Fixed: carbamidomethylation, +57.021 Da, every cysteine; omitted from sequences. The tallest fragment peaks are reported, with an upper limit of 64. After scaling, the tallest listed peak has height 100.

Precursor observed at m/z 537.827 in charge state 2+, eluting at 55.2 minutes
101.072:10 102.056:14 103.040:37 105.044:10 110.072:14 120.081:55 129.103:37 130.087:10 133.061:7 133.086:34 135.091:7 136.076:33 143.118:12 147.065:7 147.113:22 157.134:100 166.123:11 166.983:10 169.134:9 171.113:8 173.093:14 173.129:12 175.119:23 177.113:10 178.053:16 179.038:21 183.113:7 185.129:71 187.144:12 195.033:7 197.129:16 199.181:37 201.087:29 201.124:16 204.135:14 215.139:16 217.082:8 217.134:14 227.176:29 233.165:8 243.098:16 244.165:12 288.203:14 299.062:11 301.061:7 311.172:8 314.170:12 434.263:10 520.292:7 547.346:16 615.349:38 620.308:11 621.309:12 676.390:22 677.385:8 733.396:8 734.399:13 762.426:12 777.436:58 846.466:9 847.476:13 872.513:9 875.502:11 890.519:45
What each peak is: 147.113 is y1+ +K | 434.263 is y4+ +STV | 547.346 is y5+ +L | 676.390 is y6+ +E | 777.436 is y7+ +T | 890.519 is y8+ +L | 185.129 is b2+ +AL | 129.103 is y1-H2O+ | 130.087 is y1-NH3+ | 872.513 is y8-H2O+ | 157.134 is a2+ | 102.056 is immonium E
Peptide: ALLTELSTVK [99%]
Mods: none; Bond coverage: 6 of 9; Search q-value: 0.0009; Specificity: one end was not made by the enzyme; Order not fixed by the main ion series: A1-L2, S7-V9

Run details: The protein sample was treated with trypsin for digestion. Measured on Q Exactive (HCD).